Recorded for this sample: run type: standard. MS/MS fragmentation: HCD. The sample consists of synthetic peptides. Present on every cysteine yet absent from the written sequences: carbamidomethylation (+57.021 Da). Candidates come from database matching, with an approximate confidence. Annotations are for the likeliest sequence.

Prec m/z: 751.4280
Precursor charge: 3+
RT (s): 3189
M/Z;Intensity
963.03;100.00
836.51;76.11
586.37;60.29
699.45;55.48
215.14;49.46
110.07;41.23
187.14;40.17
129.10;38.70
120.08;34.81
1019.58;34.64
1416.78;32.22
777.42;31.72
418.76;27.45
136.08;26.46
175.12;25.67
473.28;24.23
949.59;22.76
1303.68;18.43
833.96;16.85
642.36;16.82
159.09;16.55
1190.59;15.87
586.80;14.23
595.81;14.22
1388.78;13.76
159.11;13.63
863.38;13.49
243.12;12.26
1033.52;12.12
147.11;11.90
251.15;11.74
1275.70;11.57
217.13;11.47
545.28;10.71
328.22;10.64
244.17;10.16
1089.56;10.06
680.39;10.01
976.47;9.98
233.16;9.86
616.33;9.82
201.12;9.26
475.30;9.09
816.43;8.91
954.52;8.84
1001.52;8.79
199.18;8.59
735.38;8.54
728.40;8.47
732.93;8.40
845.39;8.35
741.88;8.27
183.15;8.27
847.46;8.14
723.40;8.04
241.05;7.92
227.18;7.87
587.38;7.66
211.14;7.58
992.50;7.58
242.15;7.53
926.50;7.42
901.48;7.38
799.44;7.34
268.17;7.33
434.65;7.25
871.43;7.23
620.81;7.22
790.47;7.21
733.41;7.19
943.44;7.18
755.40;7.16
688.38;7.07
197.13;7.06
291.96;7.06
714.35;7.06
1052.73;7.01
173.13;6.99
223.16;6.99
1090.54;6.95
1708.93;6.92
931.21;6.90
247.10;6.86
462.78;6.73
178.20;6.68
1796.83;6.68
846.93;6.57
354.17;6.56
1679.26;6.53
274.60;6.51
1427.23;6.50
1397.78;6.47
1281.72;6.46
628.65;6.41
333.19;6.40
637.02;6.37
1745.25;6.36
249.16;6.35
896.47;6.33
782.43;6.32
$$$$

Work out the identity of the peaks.
175.12 is y1, 473.28 is y4, 586.37 is y5, 699.45 is y6, 836.51 is y7, 418.76 is y7++, 949.59 is y8, 475.30 is y8++, 963.03 is y16++, 642.36 is y16+++, 1019.58 is y17++, 215.14 is b2, 328.22 is b3, 926.50 is b8, 1089.56 is b9, 545.28 is b9++, 1190.59 is b10, 595.81 is b10++, 1303.68 is b11, 1416.78 is b12, 777.42 is b13++, 833.96 is b14++, 954.52 is y16-NH3++, 197.13 is b2-H2O, 586.80 is b10-H2O++, 187.14 is a2, 1388.78 is a12, 183.15 is internal LP-CO, 199.18 is internal LL-CO, 211.14 is internal LP, 223.16 is internal LH-CO, 227.18 is internal LL, 242.15 is internal QL, 251.15 is internal LH, 110.07 is H immonium, 136.08 is Y immonium

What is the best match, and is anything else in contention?
TLLPQRCGYTILHLLGQLR
How sure: very strong